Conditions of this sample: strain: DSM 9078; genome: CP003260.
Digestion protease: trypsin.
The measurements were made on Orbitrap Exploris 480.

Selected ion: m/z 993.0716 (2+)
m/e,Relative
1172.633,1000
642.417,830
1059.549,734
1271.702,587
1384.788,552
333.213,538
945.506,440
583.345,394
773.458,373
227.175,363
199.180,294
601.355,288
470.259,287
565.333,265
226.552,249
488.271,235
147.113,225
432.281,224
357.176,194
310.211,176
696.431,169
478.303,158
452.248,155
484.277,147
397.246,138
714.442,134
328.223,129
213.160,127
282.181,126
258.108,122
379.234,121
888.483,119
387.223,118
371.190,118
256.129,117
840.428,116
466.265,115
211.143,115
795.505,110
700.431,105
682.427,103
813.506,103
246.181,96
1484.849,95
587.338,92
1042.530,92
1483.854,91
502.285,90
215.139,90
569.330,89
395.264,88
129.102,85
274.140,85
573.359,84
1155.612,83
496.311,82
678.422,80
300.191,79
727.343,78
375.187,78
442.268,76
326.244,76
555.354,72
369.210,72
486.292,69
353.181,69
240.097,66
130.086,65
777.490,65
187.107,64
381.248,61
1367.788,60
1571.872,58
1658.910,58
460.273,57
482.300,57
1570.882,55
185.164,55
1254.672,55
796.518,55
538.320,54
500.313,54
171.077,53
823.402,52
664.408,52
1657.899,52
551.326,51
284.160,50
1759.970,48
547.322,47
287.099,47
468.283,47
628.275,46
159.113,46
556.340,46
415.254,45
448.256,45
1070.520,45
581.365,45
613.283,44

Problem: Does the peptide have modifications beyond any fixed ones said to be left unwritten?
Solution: No, none.

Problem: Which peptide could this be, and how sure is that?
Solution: {"ILTSSVLVLNGDMPLVSVK": "99%"}

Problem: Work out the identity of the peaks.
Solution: 147.113 (y1), 246.181 (y2), 333.213 (y3), 432.281 (y4), 642.417 (y6), 773.458 (y7), 888.483 (y8), 945.506 (y9), 1059.549 (y10), 1172.633 (y11), 1271.702 (y12), 1384.788 (y13), 1483.854 (y14), 1570.882 (y15), 227.175 (b2), 328.223 (b3), 415.254 (b4), 502.285 (b5), 601.355 (b6), 714.442 (b7), 813.506 (b8), 129.102 (y1-H2O), 130.086 (y1-NH3), 1042.530 (y10-NH3), 1155.612 (y11-NH3), 1254.672 (y12-NH3), 310.211 (b3-H2O), 397.246 (b4-H2O), 484.277 (b5-H2O), 583.345 (b6-H2O), 696.431 (b7-H2O), 199.180 (a2), 573.359 (a6), 159.113 (SV-CO internal), 185.164 (VL-CO internal), 187.107 (SV internal), 211.143 (PL internal), 213.160 (VL internal), 215.139 (LT internal), 256.129 (SSV-H2O internal), 274.140 (SSV internal), 282.181 (SVL-H2O internal), 287.099 (NGD internal), 300.191 (SVL internal), 326.244 (LVL internal), 375.187 (TSSV internal), 387.223 (SSVL internal), 496.311 (PLVSV internal), 1484.849 (y14 iso1)

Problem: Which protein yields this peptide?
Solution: Uncharacterized protein with conserved CXXC pairs (Ferpe_0970, H9UC37), residues 51 to 69.

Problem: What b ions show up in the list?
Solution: b2, b3, b4, b5, b6, b7 and b8.

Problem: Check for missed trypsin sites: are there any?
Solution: None present.